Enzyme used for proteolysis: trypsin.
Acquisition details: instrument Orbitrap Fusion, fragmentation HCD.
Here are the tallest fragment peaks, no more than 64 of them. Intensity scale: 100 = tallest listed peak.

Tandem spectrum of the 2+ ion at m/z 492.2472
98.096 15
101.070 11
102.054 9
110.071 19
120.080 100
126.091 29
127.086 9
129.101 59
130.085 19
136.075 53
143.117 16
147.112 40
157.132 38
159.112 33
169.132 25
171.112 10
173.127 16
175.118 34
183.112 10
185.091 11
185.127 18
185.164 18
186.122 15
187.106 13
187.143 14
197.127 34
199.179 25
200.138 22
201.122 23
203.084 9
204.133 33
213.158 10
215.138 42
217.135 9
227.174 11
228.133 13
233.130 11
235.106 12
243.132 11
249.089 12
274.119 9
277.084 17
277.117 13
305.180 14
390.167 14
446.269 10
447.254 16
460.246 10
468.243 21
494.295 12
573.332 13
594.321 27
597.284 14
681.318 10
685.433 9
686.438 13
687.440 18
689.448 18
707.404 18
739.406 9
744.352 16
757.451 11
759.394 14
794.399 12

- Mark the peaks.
  y1 +K	147.112
y2 +G	204.133
y5 +GSV	447.254
y6 +F	594.321
y7 +L	707.404
b2 +M[Oxidation]E	277.084
b3 +L	390.167
y1-18	129.101
y1-17	130.085
y2-18	186.122
y2-17	187.106
a2	249.089
precursor-64(2+)	460.246
imm(E)	102.054
imm(F)	120.080

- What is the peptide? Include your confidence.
  M[Oxidation]ELFGSVGK
Confidence: secure
Could also be: none

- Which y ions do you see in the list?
  y1, y2, y5, y6 and y7.

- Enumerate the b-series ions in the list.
  b2 and b3.